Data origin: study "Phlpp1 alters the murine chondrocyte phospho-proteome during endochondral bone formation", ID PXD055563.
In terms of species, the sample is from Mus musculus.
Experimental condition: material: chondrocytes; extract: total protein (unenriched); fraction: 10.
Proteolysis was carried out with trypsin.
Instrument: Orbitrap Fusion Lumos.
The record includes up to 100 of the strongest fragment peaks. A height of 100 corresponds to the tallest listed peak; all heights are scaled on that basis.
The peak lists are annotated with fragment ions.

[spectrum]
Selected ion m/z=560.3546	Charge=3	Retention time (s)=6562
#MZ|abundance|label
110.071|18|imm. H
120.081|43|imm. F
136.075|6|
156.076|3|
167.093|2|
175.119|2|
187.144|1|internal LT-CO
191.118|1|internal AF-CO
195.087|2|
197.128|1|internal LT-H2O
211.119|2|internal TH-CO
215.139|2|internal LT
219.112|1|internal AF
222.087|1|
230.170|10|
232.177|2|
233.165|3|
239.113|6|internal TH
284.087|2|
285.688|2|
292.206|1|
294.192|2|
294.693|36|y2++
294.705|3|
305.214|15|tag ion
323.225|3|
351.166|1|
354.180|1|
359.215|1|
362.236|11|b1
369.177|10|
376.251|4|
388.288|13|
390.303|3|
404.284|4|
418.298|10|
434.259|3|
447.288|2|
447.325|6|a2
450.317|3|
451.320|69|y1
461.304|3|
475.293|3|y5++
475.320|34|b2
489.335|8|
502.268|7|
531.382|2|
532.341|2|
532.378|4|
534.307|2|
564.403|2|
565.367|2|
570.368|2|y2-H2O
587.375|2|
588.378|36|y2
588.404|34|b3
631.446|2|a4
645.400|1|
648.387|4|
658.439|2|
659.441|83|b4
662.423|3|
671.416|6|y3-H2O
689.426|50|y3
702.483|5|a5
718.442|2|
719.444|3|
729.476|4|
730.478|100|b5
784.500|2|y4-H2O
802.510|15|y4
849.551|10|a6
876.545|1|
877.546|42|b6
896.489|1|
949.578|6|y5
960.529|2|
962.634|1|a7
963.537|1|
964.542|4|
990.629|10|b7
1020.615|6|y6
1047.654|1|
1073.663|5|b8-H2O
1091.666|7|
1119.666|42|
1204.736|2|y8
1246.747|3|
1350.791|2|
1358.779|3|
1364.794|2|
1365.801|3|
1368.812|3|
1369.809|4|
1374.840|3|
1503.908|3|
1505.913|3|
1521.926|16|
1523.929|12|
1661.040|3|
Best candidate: (tmtpro)-GILAAFLTHK(tmtpro) [0.99]
Mods: a TMTpro tag on the N-terminus and a TMTpro tag on K10 | Precursor error: -0.4 ppm